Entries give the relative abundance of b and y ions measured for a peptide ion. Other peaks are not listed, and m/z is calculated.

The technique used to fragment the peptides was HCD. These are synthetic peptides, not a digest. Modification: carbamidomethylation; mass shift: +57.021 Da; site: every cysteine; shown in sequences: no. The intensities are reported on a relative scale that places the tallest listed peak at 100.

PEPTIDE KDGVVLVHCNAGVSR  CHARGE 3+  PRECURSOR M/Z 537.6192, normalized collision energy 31
175.119	9% = y1
244.129	17% = b2
262.151	6% = y2
301.151	1% = b3
361.219	4% = y3
382.179	4% = y7++
400.219	5% = b4
418.241	19% = y4
424.753	14% = b8++
450.709	83% = y8++
489.278	21% = y5
499.287	11% = b5
500.243	23% = y9++
504.768	6% = b9++
556.785	29% = y10++
561.790	5% = b10++
597.308	4% = b11++
603.321	46% = y6
606.319	50% = y11++
612.372	16% = b6
625.819	3% = b12++
655.854	6% = y12++
675.353	3% = b13++
684.364	56% = y13++
711.440	27% = b7
741.878	100% = y14++
763.352	89% = y7
848.499	7% = b8
900.410	71% = y8
999.479	27% = y9
1112.563	15% = y10
1211.631	4% = y11

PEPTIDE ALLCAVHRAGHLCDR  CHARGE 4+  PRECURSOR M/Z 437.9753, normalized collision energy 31
175.119	22% = y1
185.128	23% = b2
282.134	1% = y4++
290.146	2% = y2
298.213	1% = b3
350.663	3% = y5++
374.518	5% = y9+++
379.174	1% = y6++
407.540	5% = y10+++
414.693	1% = y7++
431.219	19% = y11+++
450.177	9% = y3
484.563	75% = y12+++
487.252	1% = b13+++
492.743	13% = y8++
522.258	49% = y13+++
525.287	1% = b10++
525.594	1% = b14+++
529.280	1% = b5
559.952	4% = y14+++
561.273	45% = y9++
563.261	10% = y4
610.807	45% = y10++
646.325	100% = y11++
700.320	2% = y5
726.341	66% = y12++
757.341	2% = y6
782.883	2% = y13++
828.378	4% = y7

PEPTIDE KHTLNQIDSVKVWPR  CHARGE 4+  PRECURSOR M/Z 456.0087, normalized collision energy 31
175.119	12% = y1
184.108	1% = b3++
229.629	1% = y3++
240.650	1% = b4++
266.161	14% = b2
272.172	35% = y2
279.163	3% = y4++
279.164	3% = b7+++
297.672	9% = b5++
343.211	22% = y5++
361.701	11% = b6++
367.209	10% = b3
367.213	10% = y9+++
392.745	8% = y6++
418.243	3% = b7++
422.238	2% = b11+++
436.261	30% = y7++
455.261	1% = b12+++
458.251	62% = y3
475.756	4% = b8++
480.293	12% = b4
493.775	100% = y8++
519.272	3% = b9++
550.317	43% = y9++
557.319	56% = y4
564.978	1% = y14+++
568.807	1% = b10++
594.336	6% = b5
614.346	6% = y10++
671.367	5% = y11++
682.388	1% = b12++
685.414	26% = y5
722.394	10% = b6
784.483	4% = y6
835.478	1% = b7
871.515	4% = y7
986.542	5% = y8
1037.537	1% = b9
1099.626	2% = y9
1136.606	1% = b10

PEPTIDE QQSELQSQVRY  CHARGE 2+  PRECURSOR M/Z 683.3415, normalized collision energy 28
182.081	2% = y1
257.124	21% = b2
338.182	33% = y2
344.156	4% = b3
437.251	17% = y3
447.246	4% = y7++
473.199	5% = b4
555.283	3% = y9++
565.309	20% = y4
586.283	5% = b5
592.805	15% = b10++
619.312	3% = y10++
652.341	92% = y5
714.342	2% = b6
780.400	92% = y6
801.374	2% = b7
893.484	63% = y7
1022.527	23% = y8
1028.501	1% = b9
1109.559	100% = y9
1237.617	4% = y10

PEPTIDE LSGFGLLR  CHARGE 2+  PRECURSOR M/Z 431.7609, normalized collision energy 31
175.119	10% = y1
201.123	20% = b2
258.145	4% = b3
288.203	3% = y2
375.219	6% = y7++
458.309	26% = y4
605.377	9% = y5
662.398	84% = y6
749.430	100% = y7

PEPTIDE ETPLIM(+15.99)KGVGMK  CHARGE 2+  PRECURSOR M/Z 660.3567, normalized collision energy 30
147.113	9% = y1
231.098	6% = b2
278.153	2% = y2
335.175	4% = y3
434.243	1% = y4
440.243	4% = y8++
441.234	1% = b4
491.265	6% = y5
496.785	4% = y9++
545.312	100% = y10++
595.835	8% = y11++
619.360	14% = y6
766.395	12% = y7
879.479	12% = y8
992.563	4% = y9
1089.616	14% = y10